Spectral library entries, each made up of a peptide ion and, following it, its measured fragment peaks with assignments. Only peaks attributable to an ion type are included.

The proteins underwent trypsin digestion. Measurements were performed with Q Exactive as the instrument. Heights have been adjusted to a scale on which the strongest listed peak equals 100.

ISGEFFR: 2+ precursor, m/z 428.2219
* 120.081 38 imm. F
* 145.061 6 internal SG
* 158.092 10 y1-NH3+
* 173.128 22 a2+
* 175.119 32 y1+
* 187.071 5 internal GE
* 201.123 11 b2+
* 267.148 8 internal FF-CO
* 274.103 16 internal SGE
* 277.118 4 internal EF
* 295.144 5 internal FF
* 305.161 20 y2-NH3+
* 322.187 7 y2+
* 334.140 7 internal GEF
* 421.171 6 internal SGEF
* 452.229 11 y3-NH3+
* 469.256 25 y3+
* 598.298 4 y4+
* 638.296 4 y5-NH3+
* 655.320 49 y5+
* 724.340 6 y6-H2O+
* 725.326 6 y6-NH3+
* 742.352 100 y6+
Estimated confidence: firm, 99%